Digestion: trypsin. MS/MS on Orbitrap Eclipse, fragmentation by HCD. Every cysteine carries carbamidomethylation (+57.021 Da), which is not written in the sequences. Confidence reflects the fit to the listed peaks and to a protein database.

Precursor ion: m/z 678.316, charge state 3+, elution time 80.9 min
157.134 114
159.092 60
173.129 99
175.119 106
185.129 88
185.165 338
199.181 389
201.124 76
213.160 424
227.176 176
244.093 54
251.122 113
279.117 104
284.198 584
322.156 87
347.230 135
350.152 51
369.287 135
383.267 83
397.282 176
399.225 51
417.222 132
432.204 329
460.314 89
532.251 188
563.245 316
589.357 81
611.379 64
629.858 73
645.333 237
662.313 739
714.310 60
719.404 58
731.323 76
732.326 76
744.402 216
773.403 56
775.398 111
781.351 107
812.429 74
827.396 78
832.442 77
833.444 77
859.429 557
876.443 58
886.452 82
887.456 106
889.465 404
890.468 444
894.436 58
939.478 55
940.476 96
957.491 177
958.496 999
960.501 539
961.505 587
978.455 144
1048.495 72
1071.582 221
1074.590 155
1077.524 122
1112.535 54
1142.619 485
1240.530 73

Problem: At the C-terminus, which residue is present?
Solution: R, that is, arginine.

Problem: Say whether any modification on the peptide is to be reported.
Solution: The answer is no.

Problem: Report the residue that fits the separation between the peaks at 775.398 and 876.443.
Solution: That is a gap of 101.045, so it matches threonine (T) (residue mass 101.048).

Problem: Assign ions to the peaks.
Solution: y1 +R 175.119, y3 +PC 432.204, y4 +M 563.245, y5 +V 662.313, y6 +I 775.398, y7 +T 876.443, y9 +GD 1048.495, b2 +WY 350.152, b11-H2O 1240.530, a2 322.156, imm. W 159.092

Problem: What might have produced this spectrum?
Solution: WYTVNSAYGDTIVMPCR
Confidence: very strong
Also possible: n/a